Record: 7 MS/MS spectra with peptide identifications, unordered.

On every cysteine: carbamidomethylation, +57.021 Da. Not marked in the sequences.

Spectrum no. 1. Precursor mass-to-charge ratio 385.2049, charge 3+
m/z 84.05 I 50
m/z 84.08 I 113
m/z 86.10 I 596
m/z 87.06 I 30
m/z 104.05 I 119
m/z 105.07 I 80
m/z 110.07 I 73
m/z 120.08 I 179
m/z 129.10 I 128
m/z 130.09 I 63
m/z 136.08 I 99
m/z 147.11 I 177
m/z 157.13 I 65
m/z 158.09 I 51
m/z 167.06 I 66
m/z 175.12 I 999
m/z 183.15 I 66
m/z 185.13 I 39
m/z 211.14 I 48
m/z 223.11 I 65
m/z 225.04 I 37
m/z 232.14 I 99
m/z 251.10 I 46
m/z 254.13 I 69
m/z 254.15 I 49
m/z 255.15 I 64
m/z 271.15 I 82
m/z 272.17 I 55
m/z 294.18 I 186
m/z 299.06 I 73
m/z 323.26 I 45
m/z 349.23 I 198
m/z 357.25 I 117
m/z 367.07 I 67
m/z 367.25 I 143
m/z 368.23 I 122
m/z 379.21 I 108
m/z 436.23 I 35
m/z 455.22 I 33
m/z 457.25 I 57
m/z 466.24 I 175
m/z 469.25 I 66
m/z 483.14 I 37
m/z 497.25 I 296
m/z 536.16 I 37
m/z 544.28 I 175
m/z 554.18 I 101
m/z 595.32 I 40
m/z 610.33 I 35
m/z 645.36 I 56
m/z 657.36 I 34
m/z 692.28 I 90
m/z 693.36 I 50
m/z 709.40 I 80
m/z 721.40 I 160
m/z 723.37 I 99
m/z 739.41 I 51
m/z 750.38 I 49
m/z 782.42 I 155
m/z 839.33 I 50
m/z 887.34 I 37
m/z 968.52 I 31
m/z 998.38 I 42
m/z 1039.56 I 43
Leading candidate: NRPELSYFK (high)
PTMs: none; Share of listed intensity explained: 36%; Protein's organism: Enterobacter cloacae
Ions assigned: imm. E-H2O = 84.05; imm. K-NH3 = 84.08; imm. L/I = 86.10; a1 = 87.06; imm. F = 120.08; y1-H2O = 129.10; y1-NH3 = 130.09; imm. Y = 136.08; y1 = 147.11; b2-NH3 = 254.13; b2 = 271.15; y2 = 294.18; y3 = 457.25; a4 = 469.25; b4 = 497.25; y4 = 544.28; b5 = 610.33; y8 = 1039.56

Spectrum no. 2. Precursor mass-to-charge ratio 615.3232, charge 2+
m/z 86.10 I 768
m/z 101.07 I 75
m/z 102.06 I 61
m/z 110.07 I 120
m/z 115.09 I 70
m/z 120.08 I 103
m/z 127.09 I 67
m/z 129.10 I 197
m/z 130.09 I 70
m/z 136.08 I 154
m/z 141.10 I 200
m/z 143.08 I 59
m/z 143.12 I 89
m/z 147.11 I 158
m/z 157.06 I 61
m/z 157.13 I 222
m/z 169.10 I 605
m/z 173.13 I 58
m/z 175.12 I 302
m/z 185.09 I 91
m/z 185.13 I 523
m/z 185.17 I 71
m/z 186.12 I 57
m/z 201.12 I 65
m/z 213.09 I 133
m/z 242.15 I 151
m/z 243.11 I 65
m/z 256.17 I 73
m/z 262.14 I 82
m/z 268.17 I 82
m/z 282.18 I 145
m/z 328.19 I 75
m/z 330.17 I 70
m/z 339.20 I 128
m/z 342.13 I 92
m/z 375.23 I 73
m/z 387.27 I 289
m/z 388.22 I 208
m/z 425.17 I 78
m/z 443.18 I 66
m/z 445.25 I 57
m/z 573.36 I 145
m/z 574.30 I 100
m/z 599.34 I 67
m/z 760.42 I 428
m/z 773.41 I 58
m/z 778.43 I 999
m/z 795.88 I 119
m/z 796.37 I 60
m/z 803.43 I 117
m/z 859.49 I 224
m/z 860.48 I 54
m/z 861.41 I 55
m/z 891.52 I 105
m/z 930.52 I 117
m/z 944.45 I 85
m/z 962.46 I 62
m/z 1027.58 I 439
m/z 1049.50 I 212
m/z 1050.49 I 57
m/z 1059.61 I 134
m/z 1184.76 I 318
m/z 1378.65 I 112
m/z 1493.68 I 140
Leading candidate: SDPAVSQLDAVK (fairly high)
PTMs: none; Share of listed intensity explained: 26%
Ions assigned: imm. L/I = 86.10; imm. Q = 101.07; y1-H2O = 129.10; y1-NH3 = 130.09; y1 = 147.11; internal PAV = 268.17; y6-H2O²⁺ = 328.19; y7 = 760.42; y8 = 859.49; y9 = 930.52; y10 = 1027.58

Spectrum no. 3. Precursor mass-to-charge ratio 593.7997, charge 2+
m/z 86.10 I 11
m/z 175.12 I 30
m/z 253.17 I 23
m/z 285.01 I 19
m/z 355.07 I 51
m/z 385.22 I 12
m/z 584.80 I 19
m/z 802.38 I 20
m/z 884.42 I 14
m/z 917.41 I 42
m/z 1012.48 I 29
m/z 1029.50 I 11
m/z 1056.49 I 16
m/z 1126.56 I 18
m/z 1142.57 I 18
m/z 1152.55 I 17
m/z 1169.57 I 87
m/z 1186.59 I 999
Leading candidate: LRDTSSSHQR (fairly high)
PTMs: none; Share of listed intensity explained: 85%; Protein's organism: Enterobacter cloacae
Ions assigned: imm. L/I = 86.10; y1 = 175.12; b2-NH3 = 253.17; b3 = 385.22; prec-H2O²⁺ = 584.80; y7 = 802.38; b8 = 884.42; y8 = 917.41; b9 = 1012.48; y9-NH3 = 1056.49; prec = 1186.59

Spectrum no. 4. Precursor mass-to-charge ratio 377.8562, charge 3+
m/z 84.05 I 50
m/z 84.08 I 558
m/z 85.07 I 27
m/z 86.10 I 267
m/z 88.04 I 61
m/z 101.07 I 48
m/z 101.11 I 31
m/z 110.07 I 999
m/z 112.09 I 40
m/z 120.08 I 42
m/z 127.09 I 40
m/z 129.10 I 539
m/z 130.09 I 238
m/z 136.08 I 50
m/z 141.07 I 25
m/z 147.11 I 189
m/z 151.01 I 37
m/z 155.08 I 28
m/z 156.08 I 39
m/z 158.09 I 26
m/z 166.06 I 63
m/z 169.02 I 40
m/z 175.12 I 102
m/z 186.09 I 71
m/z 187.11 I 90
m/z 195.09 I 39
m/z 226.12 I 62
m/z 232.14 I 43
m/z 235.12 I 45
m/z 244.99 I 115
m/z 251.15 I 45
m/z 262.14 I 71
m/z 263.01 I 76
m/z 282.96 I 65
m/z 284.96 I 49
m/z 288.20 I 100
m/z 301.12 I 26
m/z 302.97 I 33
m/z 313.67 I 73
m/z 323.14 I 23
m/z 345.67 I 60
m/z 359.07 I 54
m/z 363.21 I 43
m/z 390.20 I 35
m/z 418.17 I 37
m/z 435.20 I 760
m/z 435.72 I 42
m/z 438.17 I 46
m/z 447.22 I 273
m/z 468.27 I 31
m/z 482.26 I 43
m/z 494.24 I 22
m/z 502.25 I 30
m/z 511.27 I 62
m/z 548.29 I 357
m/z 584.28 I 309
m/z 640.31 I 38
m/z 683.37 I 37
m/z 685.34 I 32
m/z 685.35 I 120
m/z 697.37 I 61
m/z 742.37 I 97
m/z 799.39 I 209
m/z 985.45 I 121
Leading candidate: RYDIHGGADK (high)
PTMs: none; Share of listed intensity explained: 74%; Protein's organism: Enterobacter cloacae
Ions assigned: imm. K-NH3 = 84.08; imm. L/I = 86.10; imm. D = 88.04; imm. K = 101.11; imm. H = 110.07; imm. R-NH3 = 112.09; y1-H2O = 129.10; y1-NH3 = 130.09; imm. Y = 136.08; y1 = 147.11; internal GGA = 186.09; internal HG = 195.09; internal IH = 251.15; y2 = 262.14; internal GGAD = 301.12; y4 = 390.20; b3-NH3 = 418.17; b3 = 435.20; b8²⁺ = 435.72; y5 = 447.22; b4 = 548.29; y6 = 584.28; b5 = 685.34; y7 = 697.37; b6 = 742.37; b7 = 799.39; b9 = 985.45

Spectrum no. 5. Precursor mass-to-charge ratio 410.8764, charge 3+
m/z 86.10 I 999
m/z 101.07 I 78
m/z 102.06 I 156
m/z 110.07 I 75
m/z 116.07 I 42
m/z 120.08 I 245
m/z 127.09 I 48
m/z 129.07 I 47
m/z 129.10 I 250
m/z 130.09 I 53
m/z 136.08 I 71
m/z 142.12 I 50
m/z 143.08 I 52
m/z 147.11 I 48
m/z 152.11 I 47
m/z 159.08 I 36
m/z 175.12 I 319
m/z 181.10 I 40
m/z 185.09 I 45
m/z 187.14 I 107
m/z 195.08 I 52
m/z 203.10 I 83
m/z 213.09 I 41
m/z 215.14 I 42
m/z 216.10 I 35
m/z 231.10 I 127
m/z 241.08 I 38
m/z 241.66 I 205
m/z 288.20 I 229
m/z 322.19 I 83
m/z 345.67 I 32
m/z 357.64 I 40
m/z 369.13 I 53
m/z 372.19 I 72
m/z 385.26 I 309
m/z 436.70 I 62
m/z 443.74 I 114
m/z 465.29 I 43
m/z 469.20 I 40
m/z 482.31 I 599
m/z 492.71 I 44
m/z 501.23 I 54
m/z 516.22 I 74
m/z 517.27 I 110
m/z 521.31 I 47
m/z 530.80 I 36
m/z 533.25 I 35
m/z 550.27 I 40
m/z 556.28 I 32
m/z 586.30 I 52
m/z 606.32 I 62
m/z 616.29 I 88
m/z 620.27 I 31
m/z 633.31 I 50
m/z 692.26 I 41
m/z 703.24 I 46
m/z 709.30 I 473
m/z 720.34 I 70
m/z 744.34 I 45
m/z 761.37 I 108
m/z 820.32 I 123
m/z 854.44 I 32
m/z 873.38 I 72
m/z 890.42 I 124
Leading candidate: TM[+15.9949]KDQEPPIR (high)
PTMs: oxidation on M2; Share of listed intensity explained: 44%; Protein's organism: Enterobacter cloacae
Ions assigned: imm. L/I = 86.10; imm. Q = 101.07; imm. E = 102.06; y1 = 175.12; b2-CH4SO = 185.09; y4²⁺ = 241.66; y2 = 288.20; y3 = 385.26; y4-NH3 = 465.29; y4 = 482.31; b5-CH4SO = 556.28; b5 = 620.27; y7 = 854.44

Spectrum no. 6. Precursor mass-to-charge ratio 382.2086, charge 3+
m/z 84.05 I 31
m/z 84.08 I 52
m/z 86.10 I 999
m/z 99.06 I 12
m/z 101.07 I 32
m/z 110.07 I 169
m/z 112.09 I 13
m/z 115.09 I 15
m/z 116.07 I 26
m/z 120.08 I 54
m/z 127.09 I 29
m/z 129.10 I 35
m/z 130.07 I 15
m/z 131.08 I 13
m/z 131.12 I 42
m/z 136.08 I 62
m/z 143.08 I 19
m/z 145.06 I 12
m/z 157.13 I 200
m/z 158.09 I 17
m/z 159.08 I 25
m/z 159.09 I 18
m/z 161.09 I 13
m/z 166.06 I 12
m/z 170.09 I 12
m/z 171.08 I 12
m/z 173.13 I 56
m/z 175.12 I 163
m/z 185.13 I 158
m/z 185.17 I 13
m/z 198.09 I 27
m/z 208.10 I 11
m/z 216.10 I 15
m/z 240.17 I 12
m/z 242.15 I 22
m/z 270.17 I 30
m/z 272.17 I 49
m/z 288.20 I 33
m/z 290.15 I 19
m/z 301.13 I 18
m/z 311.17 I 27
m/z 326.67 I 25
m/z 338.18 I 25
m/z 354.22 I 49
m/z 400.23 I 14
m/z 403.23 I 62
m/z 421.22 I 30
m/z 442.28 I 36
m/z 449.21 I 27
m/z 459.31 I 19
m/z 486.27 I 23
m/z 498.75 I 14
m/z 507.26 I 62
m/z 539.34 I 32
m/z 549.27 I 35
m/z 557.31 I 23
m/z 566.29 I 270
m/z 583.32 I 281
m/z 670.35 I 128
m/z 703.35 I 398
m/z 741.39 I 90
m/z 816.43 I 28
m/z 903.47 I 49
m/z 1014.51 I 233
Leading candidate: IQSIHYLDR (high)
PTMs: none; Share of listed intensity explained: 61%
Ions assigned: imm. Q-NH3 = 84.05; imm. L/I = 86.10; imm. Q = 101.07; imm. H = 110.07; imm. R-NH3 = 112.09; imm. Y = 136.08; y1-NH3 = 158.09; y1 = 175.12; internal QS-H2O = 198.09; internal QS = 216.10; b2 = 242.15; y2 = 290.15; internal HY = 301.13; b3-H2O = 311.17; internal SIH = 338.18; y3 = 403.23; y8-H2O²⁺ = 507.26; y4-NH3 = 549.27; y4 = 566.29; y5 = 703.35; y6 = 816.43; y7 = 903.47; y8-NH3 = 1014.51

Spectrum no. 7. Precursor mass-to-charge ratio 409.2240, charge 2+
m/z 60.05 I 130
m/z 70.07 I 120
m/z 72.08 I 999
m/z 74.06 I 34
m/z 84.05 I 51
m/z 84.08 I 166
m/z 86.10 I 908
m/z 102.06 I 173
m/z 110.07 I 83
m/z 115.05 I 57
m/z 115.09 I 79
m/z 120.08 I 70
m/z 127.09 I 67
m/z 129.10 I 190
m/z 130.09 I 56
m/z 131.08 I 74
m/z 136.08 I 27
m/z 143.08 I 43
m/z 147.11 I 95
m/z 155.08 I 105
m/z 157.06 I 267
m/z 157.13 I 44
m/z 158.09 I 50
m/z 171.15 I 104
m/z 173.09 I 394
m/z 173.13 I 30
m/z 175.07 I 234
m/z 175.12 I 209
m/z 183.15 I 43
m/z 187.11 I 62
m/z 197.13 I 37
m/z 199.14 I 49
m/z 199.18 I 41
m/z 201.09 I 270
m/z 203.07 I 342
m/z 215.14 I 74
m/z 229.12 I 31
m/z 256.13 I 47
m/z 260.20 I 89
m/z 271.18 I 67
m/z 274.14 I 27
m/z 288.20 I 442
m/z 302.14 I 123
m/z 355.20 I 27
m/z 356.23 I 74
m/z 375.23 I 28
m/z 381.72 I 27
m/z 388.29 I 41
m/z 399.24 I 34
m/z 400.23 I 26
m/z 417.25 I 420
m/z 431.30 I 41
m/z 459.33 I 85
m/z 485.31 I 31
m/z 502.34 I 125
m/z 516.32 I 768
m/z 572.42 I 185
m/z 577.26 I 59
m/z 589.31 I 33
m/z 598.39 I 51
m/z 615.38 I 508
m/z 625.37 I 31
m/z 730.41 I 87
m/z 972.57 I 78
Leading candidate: SDVVEIR (high)
PTMs: none; Share of listed intensity explained: 61%
Ions assigned: a1 = 60.05; imm. V = 72.08; imm. E-H2O = 84.05; imm. L/I = 86.10; imm. E = 102.06; y1-NH3 = 158.09; internal VV-CO = 171.15; a2 = 175.07; y1 = 175.12; internal VV = 199.14; b2 = 203.07; internal VE = 229.12; y2-NH3 = 271.18; a3 = 274.14; y2 = 288.20; b3 = 302.14; y3-H2O = 399.24; y3 = 417.25; y4 = 516.32; y5 = 615.38; y6 = 730.41

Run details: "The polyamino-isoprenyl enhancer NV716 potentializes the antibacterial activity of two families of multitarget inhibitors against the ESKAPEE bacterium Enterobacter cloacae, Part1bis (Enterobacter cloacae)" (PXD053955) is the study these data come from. The biological source of the sample is Enterobacter cloacae. The study tests whether the membrane-permeabilizing enhancer NV716 lets oxadiazolone (OX) and cyclipostin/cyclophostin (CyC) inhibitors act on Enterobacter cloacae. It identifies their protein targets by click-chemistry activity-based protein profiling. Cultures were treated with alkyne probes iBPyneOX or CyC32yne plus NV716, or DMSO plus NV716 as the control. Biotin-clicked proteins were enriched on streptavidin and compared by label-free quantification. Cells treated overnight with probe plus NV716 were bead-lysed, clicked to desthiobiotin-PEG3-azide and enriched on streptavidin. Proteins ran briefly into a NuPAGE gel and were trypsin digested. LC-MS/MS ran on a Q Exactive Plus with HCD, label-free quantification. Cleavage enzyme: trypsin. Instrument: Q Exactive Plus. Fragment peaks have been charge-reduced to 1+ wherever their charge could be determined.